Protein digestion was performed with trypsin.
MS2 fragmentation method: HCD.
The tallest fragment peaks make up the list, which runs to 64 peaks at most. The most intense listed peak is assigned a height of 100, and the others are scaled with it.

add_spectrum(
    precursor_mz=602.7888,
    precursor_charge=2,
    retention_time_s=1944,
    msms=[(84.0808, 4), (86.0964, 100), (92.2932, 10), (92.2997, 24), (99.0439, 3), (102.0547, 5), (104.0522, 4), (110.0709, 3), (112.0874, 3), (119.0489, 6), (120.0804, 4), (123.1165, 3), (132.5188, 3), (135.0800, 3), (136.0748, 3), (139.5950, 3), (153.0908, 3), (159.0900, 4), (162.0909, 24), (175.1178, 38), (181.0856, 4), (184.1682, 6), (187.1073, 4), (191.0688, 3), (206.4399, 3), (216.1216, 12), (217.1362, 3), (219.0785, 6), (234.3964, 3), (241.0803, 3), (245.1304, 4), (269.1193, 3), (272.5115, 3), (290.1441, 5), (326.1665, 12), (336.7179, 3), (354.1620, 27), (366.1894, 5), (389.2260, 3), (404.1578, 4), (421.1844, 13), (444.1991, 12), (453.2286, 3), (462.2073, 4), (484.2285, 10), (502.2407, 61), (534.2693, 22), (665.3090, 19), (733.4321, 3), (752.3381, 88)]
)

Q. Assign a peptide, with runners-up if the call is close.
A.
1. (pyro)-QELVSMLMDR, probability 0.99

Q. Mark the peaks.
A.
  86.0964 L/I immonium
  102.0547 E immonium
  104.0522 M immonium
  112.0874 R-NH3 immonium
  175.1178 y1
  187.1073 int VS
  217.1362 int ML-CO
  219.0785 int SM
  241.0803 b2
  245.1304 int ML
  290.1441 y2
  326.1665 a3
  354.1620 b3
  404.1578 y3-NH3
  421.1844 y3
  453.2286 b4
  534.2693 y4
  665.3090 y5
  752.3381 y6

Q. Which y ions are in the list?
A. y1, y2, y3, y4, y5 and y6.

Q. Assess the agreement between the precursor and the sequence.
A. Using the theoretical m/z of 602.7887, one obtains an error of +0.2 ppm.

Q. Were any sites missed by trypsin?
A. Missed cleavages: none.